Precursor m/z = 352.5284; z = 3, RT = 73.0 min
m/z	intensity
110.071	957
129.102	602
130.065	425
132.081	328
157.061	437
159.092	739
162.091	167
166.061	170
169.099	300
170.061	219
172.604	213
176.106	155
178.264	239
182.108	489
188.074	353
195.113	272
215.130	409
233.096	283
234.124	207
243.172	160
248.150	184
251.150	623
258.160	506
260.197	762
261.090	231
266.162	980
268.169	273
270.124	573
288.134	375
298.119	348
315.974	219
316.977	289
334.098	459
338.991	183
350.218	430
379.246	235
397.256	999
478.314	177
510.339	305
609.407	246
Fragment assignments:
110.07	H immonium
159.09	W immonium
233.10	a2
243.17	y2-NH3
260.20	y2
261.09	b2
350.22	int VIH
379.25	y3-H2O
397.26	y3
478.31	int VIHK
510.34	y4
609.41	y5
Matches: {"MEWVIHKL": 0.99}
Error: -0.0 ppm | Bonds covered: 5 of 7 | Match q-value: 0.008 | Organism: Homo sapiens | Residues whose order the peaks leave open: M1-E2, K7-L8

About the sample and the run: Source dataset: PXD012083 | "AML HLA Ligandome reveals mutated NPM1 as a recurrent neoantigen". In terms of species, the sample is from Homo sapiens. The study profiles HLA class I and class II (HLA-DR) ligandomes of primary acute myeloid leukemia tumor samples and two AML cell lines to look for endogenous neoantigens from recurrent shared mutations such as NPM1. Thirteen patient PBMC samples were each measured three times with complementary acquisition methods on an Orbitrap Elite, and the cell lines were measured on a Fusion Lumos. Sample details: clinical group: acute myeloid leukemia; extract: HLA-bound peptides (immunoprecipitation). Protease: none. Tandem mass spectra were obtained by HCD.